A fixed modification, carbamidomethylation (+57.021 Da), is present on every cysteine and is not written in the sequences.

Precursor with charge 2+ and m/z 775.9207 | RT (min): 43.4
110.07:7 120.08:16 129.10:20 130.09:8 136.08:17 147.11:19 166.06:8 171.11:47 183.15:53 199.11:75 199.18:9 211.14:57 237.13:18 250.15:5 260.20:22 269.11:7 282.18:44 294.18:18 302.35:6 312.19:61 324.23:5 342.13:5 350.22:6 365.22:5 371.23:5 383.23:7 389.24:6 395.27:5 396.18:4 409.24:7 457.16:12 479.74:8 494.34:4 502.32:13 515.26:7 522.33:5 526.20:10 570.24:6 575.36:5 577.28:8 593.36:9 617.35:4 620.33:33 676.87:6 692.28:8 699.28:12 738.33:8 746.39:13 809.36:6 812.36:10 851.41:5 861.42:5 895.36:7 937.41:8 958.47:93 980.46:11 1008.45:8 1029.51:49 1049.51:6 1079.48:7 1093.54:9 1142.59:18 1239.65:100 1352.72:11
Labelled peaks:
- 129.10: y1-H2O
- 130.09: y1-NH3
- 147.11: y1
- 171.11: a2
- 183.15: int. PL-CO
- 199.11: b2
- 211.14: int. PL
- 260.20: y2
- 282.18: int. PLA
- 294.18: b3-H2O
- 312.19: b3
- 324.23: int. LPL
- 342.13: int. PDE
- 371.23: y3-H2O
- 389.24: y3
- 395.27: int. LPLA
- 409.24: b4
- 457.16: int. PDED
- 479.74: y8(2+)
- 494.34: a5
- 502.32: y4
- 515.26: y9(2+)
- 522.33: b5
- 570.24: int. PDEDL
- 575.36: b6-H2O
- 593.36: b6
- 617.35: y5
- 620.33: y11(2+)
- 676.87: y12(2+)
- 699.28: int. PDEDLE
- 746.39: y6
- 861.42: y7
- 958.47: y8
- 1029.51: y9
- 1049.51: b10
- 1142.59: y10
- 1239.65: y11
- 1352.72: y12
Best match: TPLPLAPDEDLELK (prob. 0.99)
Formula: C70H115N15O24
Calculated monoisotopic mass: 1549.8239 Da
Matched intensity: 80%
Probable second peptide in the scan: MHAADPSVQFYALNCDDMLK/3 at m/z 776.02, with b2 269.11, b5 526.20, b8 809.36, y7 895.36, b9 937.41, y8 1008.45

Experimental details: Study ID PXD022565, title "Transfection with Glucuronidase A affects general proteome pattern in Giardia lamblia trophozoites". The biological material was derived from Giardia duodenalis assemblage B. Sample conditions: strain: WBC6; material: trophozoites; genotype: wild type (untransfected); medium: modified TYI-S-33. The protein sample was treated with trypsin for digestion. How were the spectra acquired? On Q Exactive HF, using HCD.